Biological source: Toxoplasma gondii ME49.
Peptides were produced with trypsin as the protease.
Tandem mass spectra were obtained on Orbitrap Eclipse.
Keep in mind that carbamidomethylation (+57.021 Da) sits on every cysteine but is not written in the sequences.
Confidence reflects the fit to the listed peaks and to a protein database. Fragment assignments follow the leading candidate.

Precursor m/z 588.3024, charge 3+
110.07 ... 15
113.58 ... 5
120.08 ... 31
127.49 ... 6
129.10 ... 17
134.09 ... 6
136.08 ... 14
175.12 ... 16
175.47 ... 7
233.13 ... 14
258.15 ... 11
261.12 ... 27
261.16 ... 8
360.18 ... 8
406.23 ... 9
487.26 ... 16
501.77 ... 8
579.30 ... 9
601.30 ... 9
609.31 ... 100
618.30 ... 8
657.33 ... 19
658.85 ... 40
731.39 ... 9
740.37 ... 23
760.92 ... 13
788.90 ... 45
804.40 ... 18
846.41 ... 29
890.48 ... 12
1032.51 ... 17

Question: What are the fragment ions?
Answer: immonium F = 120.08; y7 = 846.41; b6 = 657.33; b7 = 804.40; b9 = 1032.51; y1 = 175.12; y4 = 487.26; y6 = 731.39; y5 = 618.30

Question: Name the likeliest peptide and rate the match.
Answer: RTDLGNFIDIMPQSR (confidence 0.99)

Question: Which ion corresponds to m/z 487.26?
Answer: m/z 487.26 is y4: the last 4 residues (PQSR), charge 1+.

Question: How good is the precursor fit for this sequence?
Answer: Calculated m/z 588.3017 implies an error of +1.2 ppm.

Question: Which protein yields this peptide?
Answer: Uncharacterized protein (TGME49_232080, S8GK56), residues 7643 to 7657.